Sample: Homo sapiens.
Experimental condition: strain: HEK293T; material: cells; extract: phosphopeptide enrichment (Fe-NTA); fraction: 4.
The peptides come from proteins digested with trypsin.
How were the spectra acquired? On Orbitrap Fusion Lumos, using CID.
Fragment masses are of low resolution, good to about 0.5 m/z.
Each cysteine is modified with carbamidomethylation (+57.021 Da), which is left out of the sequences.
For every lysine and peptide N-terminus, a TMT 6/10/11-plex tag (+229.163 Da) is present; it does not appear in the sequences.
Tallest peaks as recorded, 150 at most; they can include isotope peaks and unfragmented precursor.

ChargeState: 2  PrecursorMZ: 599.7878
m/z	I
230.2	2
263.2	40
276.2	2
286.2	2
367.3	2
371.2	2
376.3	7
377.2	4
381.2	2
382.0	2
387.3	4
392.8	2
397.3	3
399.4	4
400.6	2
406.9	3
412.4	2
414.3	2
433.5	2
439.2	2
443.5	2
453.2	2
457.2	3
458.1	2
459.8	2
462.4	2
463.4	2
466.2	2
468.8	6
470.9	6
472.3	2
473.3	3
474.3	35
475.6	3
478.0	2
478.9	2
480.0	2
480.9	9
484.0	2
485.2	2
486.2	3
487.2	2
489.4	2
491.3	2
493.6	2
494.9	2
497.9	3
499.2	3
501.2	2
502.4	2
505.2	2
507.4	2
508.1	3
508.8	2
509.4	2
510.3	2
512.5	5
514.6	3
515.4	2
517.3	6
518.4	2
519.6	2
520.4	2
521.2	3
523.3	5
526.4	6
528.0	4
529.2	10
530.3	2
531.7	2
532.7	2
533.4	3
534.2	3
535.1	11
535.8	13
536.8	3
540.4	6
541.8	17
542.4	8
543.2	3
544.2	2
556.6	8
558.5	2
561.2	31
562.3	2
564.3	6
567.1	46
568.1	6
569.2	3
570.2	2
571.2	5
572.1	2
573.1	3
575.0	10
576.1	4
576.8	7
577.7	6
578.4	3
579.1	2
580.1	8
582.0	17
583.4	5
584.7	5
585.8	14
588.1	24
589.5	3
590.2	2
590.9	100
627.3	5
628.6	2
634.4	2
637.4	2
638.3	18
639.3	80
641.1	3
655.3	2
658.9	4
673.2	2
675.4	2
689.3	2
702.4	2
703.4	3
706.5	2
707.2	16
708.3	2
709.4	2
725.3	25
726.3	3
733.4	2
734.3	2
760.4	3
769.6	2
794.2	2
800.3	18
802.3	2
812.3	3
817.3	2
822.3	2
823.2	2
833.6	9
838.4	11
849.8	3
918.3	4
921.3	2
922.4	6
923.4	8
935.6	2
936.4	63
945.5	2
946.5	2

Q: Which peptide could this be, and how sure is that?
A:
1. S[Phospho]IGASPNPF: confident, 98%

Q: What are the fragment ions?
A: y2 (263.2), y4 (474.3), b4-H3PO4 (540.4), y5 (561.2), y5 iso1 (562.3), b3 (567.1), b3 iso1 (568.1), parent-H2O++ (590.9), b5-H3PO4 (627.3), b4 (638.3), y7 (689.3), b5-H2O (707.2), b5-H2O iso1 (708.3), b5 (725.3), b5 iso1 (726.3), b7-H3PO4 (838.4), b8-H3PO4 (935.6), b7 (936.4)

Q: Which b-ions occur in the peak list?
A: b3, b4, b5 and b7.

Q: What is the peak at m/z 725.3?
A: The peak at m/z 725.3 is assigned to b5, which represents the first 5 residues (SIGAS), charge 1+.

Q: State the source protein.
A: DNA polymerase alpha catalytic subunit (POLA1, P09884), residues 186 to 194.